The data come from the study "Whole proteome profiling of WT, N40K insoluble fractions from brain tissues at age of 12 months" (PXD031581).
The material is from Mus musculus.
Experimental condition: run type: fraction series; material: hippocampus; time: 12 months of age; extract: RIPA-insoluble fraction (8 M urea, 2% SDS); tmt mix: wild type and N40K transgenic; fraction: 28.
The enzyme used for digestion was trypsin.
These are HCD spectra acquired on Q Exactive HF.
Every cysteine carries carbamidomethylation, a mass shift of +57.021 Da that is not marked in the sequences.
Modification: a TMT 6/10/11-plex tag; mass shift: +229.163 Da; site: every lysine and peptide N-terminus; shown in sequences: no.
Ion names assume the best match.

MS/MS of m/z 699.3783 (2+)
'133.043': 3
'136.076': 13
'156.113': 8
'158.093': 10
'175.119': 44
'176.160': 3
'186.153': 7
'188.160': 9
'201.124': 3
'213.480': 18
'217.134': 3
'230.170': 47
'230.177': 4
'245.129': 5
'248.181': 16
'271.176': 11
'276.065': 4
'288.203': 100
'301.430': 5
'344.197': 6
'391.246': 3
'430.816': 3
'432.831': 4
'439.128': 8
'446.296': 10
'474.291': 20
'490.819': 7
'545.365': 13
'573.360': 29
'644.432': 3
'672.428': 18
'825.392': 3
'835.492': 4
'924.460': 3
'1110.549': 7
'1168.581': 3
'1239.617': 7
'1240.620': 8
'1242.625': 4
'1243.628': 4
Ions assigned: 133.043 immonium C(cam); 136.076 immonium Y; 158.093 y1-NH3; 175.119 y1; 230.170 tag ion; 271.176 y2-NH3; 276.065 CD internal; 288.203 y2; 439.128 YCD internal; 446.296 a2; 474.291 b2; 545.365 a3; 573.360 b3; 644.432 a4; 672.428 b4; 825.392 y6; 835.492 b5; 924.460 y7; 1110.549 b7
Possible peptides: {"PFVVYCDIR": "99%"}
Mods: only the fixed ones; Formula: C62[13C]4H101N14[15N]O16S; Calculated mass: 1396.7376 Da; Precursor mass error: +3.2 ppm; Intensity explained: 73%; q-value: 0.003; Protein's organism: Mus musculus; Order not shown by the fragments: P1-F2, C6-D7